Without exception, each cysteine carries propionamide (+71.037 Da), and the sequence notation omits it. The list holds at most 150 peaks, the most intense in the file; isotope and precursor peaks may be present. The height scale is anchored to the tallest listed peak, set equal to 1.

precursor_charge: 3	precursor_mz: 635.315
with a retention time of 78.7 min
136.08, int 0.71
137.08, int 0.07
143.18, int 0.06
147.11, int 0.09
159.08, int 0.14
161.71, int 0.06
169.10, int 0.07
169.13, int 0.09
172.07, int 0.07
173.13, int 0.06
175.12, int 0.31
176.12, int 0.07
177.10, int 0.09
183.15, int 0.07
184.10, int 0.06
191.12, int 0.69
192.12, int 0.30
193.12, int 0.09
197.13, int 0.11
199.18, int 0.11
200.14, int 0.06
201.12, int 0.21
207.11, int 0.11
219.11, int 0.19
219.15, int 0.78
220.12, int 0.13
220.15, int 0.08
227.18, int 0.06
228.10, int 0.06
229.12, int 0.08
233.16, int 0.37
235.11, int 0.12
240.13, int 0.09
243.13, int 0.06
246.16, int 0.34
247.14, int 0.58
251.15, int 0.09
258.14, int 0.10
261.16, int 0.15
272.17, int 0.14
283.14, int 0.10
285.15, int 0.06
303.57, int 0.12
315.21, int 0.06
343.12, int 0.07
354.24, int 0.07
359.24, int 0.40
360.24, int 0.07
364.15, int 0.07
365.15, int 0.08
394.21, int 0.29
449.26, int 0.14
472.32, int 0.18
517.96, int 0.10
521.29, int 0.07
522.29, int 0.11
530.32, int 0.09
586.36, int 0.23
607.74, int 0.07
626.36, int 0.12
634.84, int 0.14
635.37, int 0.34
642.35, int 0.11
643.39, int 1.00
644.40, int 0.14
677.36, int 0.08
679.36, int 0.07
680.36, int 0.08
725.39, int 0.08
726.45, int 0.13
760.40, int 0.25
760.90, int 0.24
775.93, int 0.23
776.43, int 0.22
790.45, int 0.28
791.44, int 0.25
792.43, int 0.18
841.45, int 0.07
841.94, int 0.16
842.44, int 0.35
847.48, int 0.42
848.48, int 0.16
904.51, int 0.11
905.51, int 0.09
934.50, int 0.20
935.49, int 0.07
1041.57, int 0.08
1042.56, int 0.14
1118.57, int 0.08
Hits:
1. YVFITGCDSGFGNLLAR, probability 99%
Elemental formula: C86H130N22O25S
Explained intensity: 29%
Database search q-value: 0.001
Source protein: Short-chain dehydrogenase/reductase family 9C member 7 (SDR9C7, A4IFM3)
Taxon: Bos taurus
Precursor neutral mass: 1902.923 Da
Residues whose order the peaks leave open: Y1-D8
Fragment annotation:
136.08	imm(Y)
137.08	imm(Y) 13C
175.12	y1
176.12	y1 13C
246.16	y2
359.24	y3
472.32	y4
586.36	y5
626.36	y6-NH3
643.39	y6
790.45	y7
847.48	y8
848.48	y8 13C
934.50	y9

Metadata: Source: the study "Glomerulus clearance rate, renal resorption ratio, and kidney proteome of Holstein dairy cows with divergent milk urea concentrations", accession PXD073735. The sample under study is from Bos taurus. Sample details: strain: German Holstein; material: kidney cortex and medulla; medium: total mixed ration, 15% crude protein. The digest was prepared with trypsin. MS/MS acquired on Q Exactive HF.